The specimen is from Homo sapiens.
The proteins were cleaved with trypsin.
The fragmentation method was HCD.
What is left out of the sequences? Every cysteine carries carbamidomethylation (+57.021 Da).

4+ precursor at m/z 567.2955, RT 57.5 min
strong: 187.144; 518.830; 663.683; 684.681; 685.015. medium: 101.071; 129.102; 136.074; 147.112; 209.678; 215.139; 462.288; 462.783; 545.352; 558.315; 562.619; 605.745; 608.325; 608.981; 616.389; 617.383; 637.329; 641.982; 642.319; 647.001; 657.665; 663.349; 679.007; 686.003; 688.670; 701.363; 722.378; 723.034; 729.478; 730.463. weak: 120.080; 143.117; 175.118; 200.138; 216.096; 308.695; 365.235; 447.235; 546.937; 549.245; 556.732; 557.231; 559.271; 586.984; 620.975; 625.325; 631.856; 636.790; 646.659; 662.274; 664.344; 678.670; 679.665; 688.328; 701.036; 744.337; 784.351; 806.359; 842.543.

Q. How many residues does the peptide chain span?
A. The peptide has 18 residues.

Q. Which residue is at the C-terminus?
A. That is lysine (K).

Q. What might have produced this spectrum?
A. TLNDM(ox)RQEYEQLIAKNRK [99%]

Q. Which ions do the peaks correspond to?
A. 147.112 y1, 545.352 y4, 616.389 y5, 308.695 y5^2+, 729.478 y6, 365.235 y6^2+, 842.543 y7, 631.856 y10^2+, 608.325 y14^3+, 646.659 y15^3+, 684.681 y16^3+, 722.378 y17^3+, 215.139 b2, 129.102 y1-H2O, 187.144 a2, 101.071 Q immonium, 136.074 Y immonium, 685.015 y16^3+ isotope

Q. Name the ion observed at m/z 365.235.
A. Ion y6^2+ is the peak at m/z 365.235: the last 6 residues (IAKNRK), charge 2+.

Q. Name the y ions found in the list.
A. y1, y4, y5, y6, y7, y10, y14, y15, y16 and y17.